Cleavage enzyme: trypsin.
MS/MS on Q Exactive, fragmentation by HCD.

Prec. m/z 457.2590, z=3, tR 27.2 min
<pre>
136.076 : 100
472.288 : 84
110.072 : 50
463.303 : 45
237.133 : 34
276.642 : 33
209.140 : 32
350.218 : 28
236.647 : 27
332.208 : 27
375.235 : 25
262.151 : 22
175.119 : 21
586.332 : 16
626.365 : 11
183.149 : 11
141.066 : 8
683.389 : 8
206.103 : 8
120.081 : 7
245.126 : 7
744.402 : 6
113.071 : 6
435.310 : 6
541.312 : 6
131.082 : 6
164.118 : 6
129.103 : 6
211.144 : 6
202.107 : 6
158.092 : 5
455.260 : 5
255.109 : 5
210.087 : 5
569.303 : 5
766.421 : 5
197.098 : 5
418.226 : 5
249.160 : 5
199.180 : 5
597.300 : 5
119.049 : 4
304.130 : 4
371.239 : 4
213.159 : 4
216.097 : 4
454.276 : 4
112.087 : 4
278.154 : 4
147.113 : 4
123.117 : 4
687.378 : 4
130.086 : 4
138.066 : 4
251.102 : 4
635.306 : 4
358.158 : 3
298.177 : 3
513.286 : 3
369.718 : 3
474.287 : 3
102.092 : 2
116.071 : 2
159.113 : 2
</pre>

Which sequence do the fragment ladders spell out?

The precursor at m/z 457.2590 with charge 3+ has a neutral mass of 1368.755 Da.

y ions in order from the C-terminus, measured from water plus a proton (19.018):
y1 175.119: +156.101 = R
y2 262.151: +87.032 = S
y3 375.235: +113.084 = L/I
y4 472.288: +97.053 = P
y5 586.332: +114.044 = N
y6 687.378: +101.046 = T
y7 744.402: +57.024 = G
Remainder from the last y ion to MH+: 625.36 = a stretch that the mass alone does not identify

b ions, from the N-terminus, starting at a proton (1.007):
b2 237.133: +236.126 = a gap that could be H + V
b3 350.218: +113.085 = L/I
b4 463.303: +113.085 = L/I
b5 626.365: +163.062 = Y
b6 683.389: +57.024 = G

Sequence with mass gaps: [236.126]LLYGTNPLSR. L is written for L/I.

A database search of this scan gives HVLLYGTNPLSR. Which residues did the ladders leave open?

Gap 236.126 -> HV (236.127)
Peptide mass: 1368.751 Da (calculated).

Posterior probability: 99%
Fragment matches: 136.076 (imm. Y), 472.288 (y4), 110.072 (imm. H), 463.303 (b4), 237.133 (b2), 209.140 (a2), 350.218 (b3), 236.647 (y4^2+), 332.208 (b3-H2O), 375.235 (y3), 262.151 (y2), 175.119 (y1), 586.332 (y5), 626.365 (b5), 183.149 (int PL-CO), 683.389 (b6), 245.126 (y2-NH3), 744.402 (y7), 435.310 (a4), 211.144 (int PL), 158.092 (y1-NH3), 455.260 (y4-NH3), 569.303 (y5-NH3), 766.421 (b7-H2O), 213.159 (int VL), 216.097 (int TN), 454.276 (y4-H2O), 112.087 (imm. R-NH3), 687.378 (y6), 298.177 (int PLS)